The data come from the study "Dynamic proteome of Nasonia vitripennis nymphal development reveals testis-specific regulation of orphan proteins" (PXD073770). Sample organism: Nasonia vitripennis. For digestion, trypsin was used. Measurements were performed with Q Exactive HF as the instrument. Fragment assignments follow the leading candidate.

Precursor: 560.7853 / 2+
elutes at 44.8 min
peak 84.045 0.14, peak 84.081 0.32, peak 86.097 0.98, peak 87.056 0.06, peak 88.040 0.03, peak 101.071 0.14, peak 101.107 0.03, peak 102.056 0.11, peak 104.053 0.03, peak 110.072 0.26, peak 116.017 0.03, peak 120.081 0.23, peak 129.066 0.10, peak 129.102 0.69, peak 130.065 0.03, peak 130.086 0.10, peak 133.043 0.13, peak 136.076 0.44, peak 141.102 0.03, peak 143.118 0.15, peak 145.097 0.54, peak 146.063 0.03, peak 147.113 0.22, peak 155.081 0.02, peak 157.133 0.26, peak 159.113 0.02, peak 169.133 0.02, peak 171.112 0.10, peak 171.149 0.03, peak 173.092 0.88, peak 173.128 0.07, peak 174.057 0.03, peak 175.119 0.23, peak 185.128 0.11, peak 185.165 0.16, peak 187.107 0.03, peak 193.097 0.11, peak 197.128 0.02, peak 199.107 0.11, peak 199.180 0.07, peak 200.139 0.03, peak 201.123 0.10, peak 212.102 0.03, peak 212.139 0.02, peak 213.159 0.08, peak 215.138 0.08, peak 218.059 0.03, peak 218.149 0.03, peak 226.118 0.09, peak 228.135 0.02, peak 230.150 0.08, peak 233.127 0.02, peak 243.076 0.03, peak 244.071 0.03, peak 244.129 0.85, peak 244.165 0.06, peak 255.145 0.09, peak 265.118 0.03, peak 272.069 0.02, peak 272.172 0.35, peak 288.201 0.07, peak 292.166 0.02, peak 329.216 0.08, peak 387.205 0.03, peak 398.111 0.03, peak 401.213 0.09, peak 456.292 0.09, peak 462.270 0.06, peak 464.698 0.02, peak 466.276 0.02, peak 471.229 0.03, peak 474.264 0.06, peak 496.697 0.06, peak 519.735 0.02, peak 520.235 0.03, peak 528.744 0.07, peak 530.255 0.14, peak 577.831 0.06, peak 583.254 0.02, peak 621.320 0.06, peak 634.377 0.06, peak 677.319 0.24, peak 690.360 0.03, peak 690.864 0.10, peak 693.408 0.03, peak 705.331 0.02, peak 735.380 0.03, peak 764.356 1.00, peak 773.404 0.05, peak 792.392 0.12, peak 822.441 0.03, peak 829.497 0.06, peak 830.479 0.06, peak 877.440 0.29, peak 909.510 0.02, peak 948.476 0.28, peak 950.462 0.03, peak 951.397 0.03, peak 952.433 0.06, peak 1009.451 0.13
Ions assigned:
- y6, 764.356
- Imm-L/I, 86.097
- b2, 173.092
- b3, 244.129
- a2, 145.097
- y2, 272.172
- y7, 877.440
- y8, 948.476
- internal AI-28, 157.133
- y5, 677.319
- Imm-F, 120.081
- y1, 175.119
- Imm-E-18, 84.045
- y4, 530.255
- internal AI, 185.128
- Imm-E, 102.056
- internal IS, 201.123
- b3-18, 226.118
- y3, 401.213
- y2-17, 255.145
- internal IS-28, 173.128
- b2-18, 155.081
Rank 1: TAAISFEEPR (confident)
Calculated mass: 1119.5560 Da
Precursor error: +0.0 ppm
Bonds covered: 8 of 9
Protein: G domain-containing protein (A0A7M7GDC4)
Observed mass: 1119.556 Da
Stretches of unproven order: T1-A2